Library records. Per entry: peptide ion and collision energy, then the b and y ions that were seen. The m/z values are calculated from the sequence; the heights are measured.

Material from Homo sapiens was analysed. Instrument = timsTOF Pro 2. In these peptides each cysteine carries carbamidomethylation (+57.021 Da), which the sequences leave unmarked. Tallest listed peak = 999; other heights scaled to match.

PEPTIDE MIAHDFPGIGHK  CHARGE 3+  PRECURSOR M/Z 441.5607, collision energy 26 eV
* 284.172  271 <y2>
* 341.193  468 <y3>
* 453.228  430 <b4>
* 454.277  335 <y4>
* 504.257  505 <y9^2>
* 511.299  388 <y5>
* 520.255  133 <b10^2>
* 539.775  229 <y10^2>
* 568.255  351 <b5>
* 596.317  255 <y11^2>
* 608.352  999 <y6>
* 715.323  154 <b6>
* 755.420  298 <y7>
* 869.397  223 <b8>
* 870.447  260 <y8>
* 1007.506  181 <y9>

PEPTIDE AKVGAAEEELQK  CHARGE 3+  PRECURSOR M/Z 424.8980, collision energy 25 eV
* 356.229  571 <b4>
* 388.255  504 <y3>
* 427.266  327 <b5>
* 459.232  277 <y8^2>
* 517.298  92 <y4>
* 601.325  579 <y11^2>
* 627.346  999 <b7>
* 646.341  369 <y5>
* 974.479  646 <y9>

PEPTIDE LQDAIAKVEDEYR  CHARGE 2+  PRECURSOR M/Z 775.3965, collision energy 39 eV
* 338.182  999 <y2>
* 428.214  463 <b4>
* 711.294  431 <y5>
* 810.363  452 <y6>
* 1009.495  673 <y8>
* 1212.611  599 <b11>
* 1308.643  221 <y11>

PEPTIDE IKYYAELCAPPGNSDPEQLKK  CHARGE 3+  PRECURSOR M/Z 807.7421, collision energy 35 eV
* 371.727  471 <y6^2>
* 405.250  221 <b3>
* 441.242  375 <b7^2>
* 516.350  96 <y4>
* 529.777  365 <y9^2>
* 568.313  259 <b4>
* 606.815  826 <y11^2>
* 639.350  240 <b5>
* 655.341  999 <y12^2>
* 690.859  423 <y13^2>
* 742.446  202 <y6>
* 768.393  365 <b6>
* 857.473  115 <y7>
* 1008.988  423 <y18^2>
* 1041.507  211 <b8>
* 1058.548  115 <y9>
* 1090.520  960 <y19^2>
* 1112.545  211 <b9>
* 1212.622  115 <y11>
* 1309.675  259 <y12>
* 1540.742  221 <y14>
* 1679.773  115 <b15>

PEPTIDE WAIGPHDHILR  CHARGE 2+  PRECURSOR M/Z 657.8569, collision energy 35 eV
* 258.124  507 <b2>
* 288.203  113 <y2>
* 371.208  143 <b3>
* 401.287  342 <y3>
* 428.229  192 <b4>
* 538.346  999 <y4>
* 653.373  810 <y5>
* 662.341  111 <b6>
* 777.368  106 <b7>
* 790.432  140 <y6>
* 887.485  342 <y7>
* 914.427  59 <b8>
* 944.506  785 <y8>
* 1027.511  133 <b9>
* 1057.590  192 <y9>
* 1128.627  138 <y10>
* 1140.595  135 <b10>

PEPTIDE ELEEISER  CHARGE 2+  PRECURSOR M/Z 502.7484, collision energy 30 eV
* 243.134  402 <b2>
* 304.162  287 <y2>
* 372.177  930 <b3>
* 391.194  700 <y3>
* 504.278  528 <y4>
* 633.320  459 <y5>
* 762.363  999 <y6>
* 875.447  517 <y7>

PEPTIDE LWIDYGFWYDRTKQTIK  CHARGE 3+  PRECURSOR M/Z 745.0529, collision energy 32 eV
* 300.171  684 <b2>
* 691.345  533 <b5>
* 936.957  418 <b14^2>
* 967.494  999 <y15^2>
* 1060.534  254 <y16^2>

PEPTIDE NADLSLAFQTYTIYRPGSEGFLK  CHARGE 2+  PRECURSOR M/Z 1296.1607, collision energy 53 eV
* 301.114  577 <b3>
* 407.265  192 <y3>
* 685.352  461 <b7>
* 1061.526  730 <b10>
* 1266.684  211 <y11>
* 1530.795  999 <y13>

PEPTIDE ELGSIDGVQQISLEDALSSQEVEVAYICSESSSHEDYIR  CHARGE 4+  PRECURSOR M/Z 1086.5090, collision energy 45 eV
* 451.266  390 <y3>
* 566.293  256 <y4>
* 771.388  292 <b8>
* 791.844  353 <y13^2>
* 899.447  122 <b9>
* 908.894  439 <y15^2>
* 958.428  122 <y16^2>
* 1022.949  146 <y17^2>
* 1027.505  999 <b10>
* 1072.484  146 <y18^2>
* 1093.491  280 <y9>
* 1137.005  366 <y19^2>
* 1201.034  597 <y20^2>
* 1244.550  317 <y21^2>
* 1288.066  341 <y22^2>
* 1309.566  317 <y11>
* 1344.608  256 <y23^2>
* 1437.640  268 <y25^2>
* 1469.596  670 <y12>
* 1502.162  560 <y26^2>

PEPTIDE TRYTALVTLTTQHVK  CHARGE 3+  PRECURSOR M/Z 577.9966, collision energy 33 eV
* 383.240  500 <y3>
* 413.743  270 <y7^2>
* 511.299  104 <y4>
* 522.267  583 <b4>
* 593.304  520 <b5>
* 612.346  999 <y5>
* 706.388  614 <b6>
* 713.394  229 <y6>
* 805.457  884 <b7>
* 826.478  635 <y7>
* 906.504  312 <b8>
* 927.526  552 <y8>
* 1019.588  156 <b9>
* 1026.594  416 <y9>
* 1221.684  125 <b11>

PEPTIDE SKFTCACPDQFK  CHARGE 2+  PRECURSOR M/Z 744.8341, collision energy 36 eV
* 363.203  579 <b3>
* 422.240  579 <y3>
* 624.281  160 <b5>
* 634.320  296 <y5>
* 695.318  308 <b6>
* 794.350  407 <y6>
* 865.387  999 <y7>
* 1025.418  259 <y8>
* 1126.466  136 <y9>
* 1273.534  136 <y10>

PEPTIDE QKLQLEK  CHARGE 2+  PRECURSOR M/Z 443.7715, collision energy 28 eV
* 276.155  239 <y2>
* 370.245  265 <b3>
* 389.239  999 <y3>
* 498.303  77 <b4>
* 517.298  322 <y4>
* 611.388  145 <b5>
* 630.382  689 <y5>
* 740.430  77 <b6>
* 758.477  125 <y6>

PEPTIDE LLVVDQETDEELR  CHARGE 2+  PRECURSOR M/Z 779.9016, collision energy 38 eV
* 227.175  605 <b2>
* 288.203  72 <y2>
* 326.244  335 <b3>
* 417.246  184 <y3>
* 425.312  250 <b4>
* 540.339  329 <b5>
* 546.288  243 <y4>
* 661.315  335 <y5>
* 762.363  782 <y6>
* 797.440  151 <b7>
* 891.405  256 <y7>
* 1019.464  434 <y8>
* 1134.491  999 <y9>
* 1233.559  414 <y10>
* 1332.628  493 <y11>
* 1445.712  151 <y12>